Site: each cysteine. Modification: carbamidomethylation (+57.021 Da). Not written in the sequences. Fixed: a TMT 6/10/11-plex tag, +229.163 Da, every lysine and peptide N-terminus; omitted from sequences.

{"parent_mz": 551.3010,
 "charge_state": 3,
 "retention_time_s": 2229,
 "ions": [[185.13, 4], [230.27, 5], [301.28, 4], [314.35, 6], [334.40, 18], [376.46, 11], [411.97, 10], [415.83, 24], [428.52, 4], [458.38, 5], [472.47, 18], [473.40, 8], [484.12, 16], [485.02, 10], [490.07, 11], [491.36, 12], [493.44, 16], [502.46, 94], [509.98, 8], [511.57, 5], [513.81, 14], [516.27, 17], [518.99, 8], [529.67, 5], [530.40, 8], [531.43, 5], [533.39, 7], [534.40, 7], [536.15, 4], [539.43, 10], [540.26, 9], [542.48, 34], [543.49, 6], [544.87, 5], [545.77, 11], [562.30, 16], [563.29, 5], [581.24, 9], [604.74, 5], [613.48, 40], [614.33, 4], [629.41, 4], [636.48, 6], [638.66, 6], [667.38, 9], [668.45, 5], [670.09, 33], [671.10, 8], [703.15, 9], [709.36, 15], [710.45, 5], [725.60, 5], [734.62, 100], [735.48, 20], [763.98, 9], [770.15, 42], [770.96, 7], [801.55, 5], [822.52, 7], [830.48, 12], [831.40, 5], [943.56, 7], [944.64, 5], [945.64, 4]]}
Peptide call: SHNVYIM[+15.9949]ADK
Match probability: 0.99
Modified residues: oxidation on M7; Elemental formula: C67[13C]8H120N16[15N]2O21S; Matched intensity: 28%; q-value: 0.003; Organism: Aequorea victoria; Measured neutral mass: 1650.881 Da; Peptide ends: one end was not made by the enzyme; Stretches of unproven order: S1-N3
Peak labels:
- 334.40: b4++
- 376.46: y1+
- 411.97: y5++
- 415.83: b5++
- 472.47: b6++
- 491.36: y2+
- 493.44: y6++
- 542.48: y7++
- 562.30: y3+
- 563.29: y3+ isotope
- 581.24: b8++
- 667.38: b4+
- 709.36: y4+
- 710.45: y4+ isotope
- 822.52: y5+
- 830.48: b5+
- 831.40: b5+ isotope
- 943.56: b6+
- 944.64: b6+ isotope

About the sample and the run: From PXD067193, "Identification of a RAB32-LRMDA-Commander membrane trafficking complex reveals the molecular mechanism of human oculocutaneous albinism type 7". The sample was taken from Homo sapiens. Sample details: material: GFP-trap pulldown from cultured cells; treatment: GFP-trap pull-down; method: TMT 10plex, high-pH fractionated, SPS-MS3, Proteome Discoverer result file. The protein sample was treated with trypsin for digestion. Precursor fragmentation: CID. Fragments were measured at unit resolution, so match them within 0.5 m/z.